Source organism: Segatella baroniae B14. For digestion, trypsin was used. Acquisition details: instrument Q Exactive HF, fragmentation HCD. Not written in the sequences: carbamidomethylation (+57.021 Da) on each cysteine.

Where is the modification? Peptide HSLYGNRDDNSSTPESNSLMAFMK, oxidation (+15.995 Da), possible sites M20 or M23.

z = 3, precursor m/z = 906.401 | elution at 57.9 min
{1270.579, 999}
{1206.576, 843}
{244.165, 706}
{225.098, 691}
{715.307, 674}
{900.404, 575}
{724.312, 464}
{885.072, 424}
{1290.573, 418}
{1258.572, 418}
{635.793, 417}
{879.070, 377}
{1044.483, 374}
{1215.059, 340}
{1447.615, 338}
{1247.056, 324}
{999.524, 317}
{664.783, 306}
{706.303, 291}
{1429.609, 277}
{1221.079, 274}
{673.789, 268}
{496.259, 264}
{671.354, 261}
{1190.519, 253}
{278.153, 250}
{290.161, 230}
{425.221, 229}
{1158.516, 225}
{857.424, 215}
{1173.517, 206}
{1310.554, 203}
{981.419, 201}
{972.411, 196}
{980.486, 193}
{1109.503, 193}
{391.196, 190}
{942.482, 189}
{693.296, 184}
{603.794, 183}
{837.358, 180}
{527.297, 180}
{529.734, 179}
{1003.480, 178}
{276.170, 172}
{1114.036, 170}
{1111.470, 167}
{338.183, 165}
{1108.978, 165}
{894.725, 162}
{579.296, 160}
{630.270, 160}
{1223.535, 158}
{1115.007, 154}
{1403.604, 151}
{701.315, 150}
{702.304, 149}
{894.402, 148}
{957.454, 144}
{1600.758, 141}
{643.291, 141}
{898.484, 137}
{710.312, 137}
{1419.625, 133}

The modification is located at M20, i.e. HSLYGNRDDNSSTPESNSLM(+15.99)AFMK. Supporting ion data: y2 at 278.153, y3 at 425.221 and y4 at 496.259. Fit: M20, not M23.

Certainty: 0.99
Identified fragments:
1270.579  y11
1206.576  y11-CH4SO
225.098  b2
715.307  b13-H2O²⁺
900.404  precursor-H2O³⁺
724.312  b13²⁺
885.072  precursor-CH4SO³⁺
1290.573  y23²⁺
1258.572  y23-CH4SO²⁺
635.793  y11²⁺
1044.483  y9
1215.059  y22-CH4SO²⁺
1447.615  b13
1247.056  y22²⁺
664.783  b12-H2O²⁺
1429.609  b13-H2O
673.789  b12²⁺
496.259  y4
1190.519  y21²⁺
278.153  y2
425.221  y3
1158.516  y21-CH4SO²⁺
1173.517  y10
981.419  b18²⁺
972.411  b18-H2O²⁺
980.486  y9-CH4SO
603.794  y11-CH4SO²⁺
837.358  b15²⁺
529.734  b9²⁺
1111.470  b20²⁺
338.183  b3
1108.978  y20²⁺
579.296  y5-CH4SO
630.270  b11²⁺
957.454  y8
643.291  y5
1419.625  a13
Likely co-fragmented peptide: FKDVNNDGIIDENDKTNIGSPWPK (3+), giving y2 244.165, b2 276.170, b3 391.196, y4 527.297, y6 671.354, y9 999.524, b9 1003.480, y14 1600.758